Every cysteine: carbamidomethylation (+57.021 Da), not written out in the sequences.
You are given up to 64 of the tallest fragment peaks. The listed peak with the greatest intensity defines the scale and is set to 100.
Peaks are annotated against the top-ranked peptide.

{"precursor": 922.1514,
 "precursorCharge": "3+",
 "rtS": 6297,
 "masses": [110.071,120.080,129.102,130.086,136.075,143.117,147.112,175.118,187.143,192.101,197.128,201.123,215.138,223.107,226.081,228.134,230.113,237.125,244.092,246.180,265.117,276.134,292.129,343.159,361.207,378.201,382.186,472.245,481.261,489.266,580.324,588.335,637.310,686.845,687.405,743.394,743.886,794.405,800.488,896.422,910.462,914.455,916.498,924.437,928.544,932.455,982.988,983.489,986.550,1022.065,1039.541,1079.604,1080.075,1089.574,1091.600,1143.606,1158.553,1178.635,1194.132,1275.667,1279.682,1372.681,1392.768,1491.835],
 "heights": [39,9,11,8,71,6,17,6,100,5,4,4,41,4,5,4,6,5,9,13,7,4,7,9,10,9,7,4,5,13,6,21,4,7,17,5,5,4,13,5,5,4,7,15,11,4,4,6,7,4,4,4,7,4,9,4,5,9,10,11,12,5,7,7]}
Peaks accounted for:
147.11  y1 +K
246.18  y2 +V
361.21  y3 +D
489.27  y4 +Q
588.34  y5 +V
687.41  y6 +V
800.49  y7 +L
928.54  y8 +Q
1091.60  y9 +Y
1178.64  y10 +S
1279.68  y11 +T
1392.77  y12 +I
1491.84  y13 +V
986.55  y17²⁺
1022.07  y18²⁺ +A
1143.61  y20²⁺ +QD
1194.13  y21²⁺ +T
1275.67  y22²⁺ +Y
215.14  b2 +TL
378.20  b3 +Y
637.31  b11²⁺
1372.68  b12 +V
686.85  b12²⁺
743.39  b13²⁺ +I
982.99  b17²⁺
1039.54  b18²⁺ +L
129.10  y1-H2O
130.09  y1-NH3
472.25  y4-NH3
197.13  b2-H2O
187.14  a2
228.13  internal VQ
230.11  internal TQ
237.13  internal YT-CO
244.09  internal QD
265.12  internal YT
292.13  internal YQ
343.16  internal VQD
382.19  internal PFH
580.32  internal PFHVV
110.07  immonium H
120.08  immonium F
136.08  immonium Y
983.49  b17²⁺ iso1
Peptide candidates:
- TLYTQDAPFHVVITSYQLVVQDVK [very high, 99%]
Modifications: none; Chemical formula: C128H198N30O38; Error: -5.8 ppm; Bond coverage: 18 of 23; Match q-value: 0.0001; Protein: Chromatin-remodeling ATPase INO80 (INO80, Q9ULG1); Taxon: Homo sapiens; Residues whose order the peaks leave open: T1-L2, Q5-D6, P8-V11

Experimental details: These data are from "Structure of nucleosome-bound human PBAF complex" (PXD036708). This one is from Homo sapiens. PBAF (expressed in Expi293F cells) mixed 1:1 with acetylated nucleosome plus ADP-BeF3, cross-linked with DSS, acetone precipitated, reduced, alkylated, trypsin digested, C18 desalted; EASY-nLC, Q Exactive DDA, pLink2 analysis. Sample conditions: strain: Expi293F; material: purified recombinant PBAF complex bound to acetylated nucleosome; treatment: DSS cross-linking with ADP-BeF3. For digestion, trypsin was used. MS instrument: Q Exactive | fragmentation: HCD.